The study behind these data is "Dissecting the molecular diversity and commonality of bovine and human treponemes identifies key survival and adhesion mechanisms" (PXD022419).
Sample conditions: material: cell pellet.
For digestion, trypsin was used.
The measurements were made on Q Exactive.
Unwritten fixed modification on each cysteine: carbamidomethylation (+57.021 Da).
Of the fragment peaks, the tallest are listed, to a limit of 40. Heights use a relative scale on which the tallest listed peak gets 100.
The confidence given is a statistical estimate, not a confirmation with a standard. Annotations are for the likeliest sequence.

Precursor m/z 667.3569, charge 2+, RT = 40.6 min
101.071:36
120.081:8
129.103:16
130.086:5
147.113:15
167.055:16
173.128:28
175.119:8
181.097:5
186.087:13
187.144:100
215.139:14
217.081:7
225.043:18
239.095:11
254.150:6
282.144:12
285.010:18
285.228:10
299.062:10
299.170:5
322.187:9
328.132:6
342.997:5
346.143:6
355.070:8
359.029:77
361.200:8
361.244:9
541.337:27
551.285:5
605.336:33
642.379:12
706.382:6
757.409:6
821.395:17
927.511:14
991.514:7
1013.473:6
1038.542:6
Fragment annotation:
101.071,immonium Q
129.103,y1-H2O
130.086,y1-NH3
147.113,y1
187.144,a2
215.139,b2
299.170,int LQG
328.132,int TPM(+15.99)-H2O
346.143,int TPM(+15.99)
361.244,y3
541.337,y5-CH4SO
551.285,y10-H2O 2+
605.336,y5
642.379,y6-CH4SO
706.382,y6
757.409,y7-CH4SO
927.511,y9-CH4SO
991.514,y9
Call: TLQGIDTPM(+15.99)TIK
Assignment confidence: 0.99
Other contenders: n/a
Modifications: oxidation on M9 | Theoretical neutral mass: 1332.6959 Da | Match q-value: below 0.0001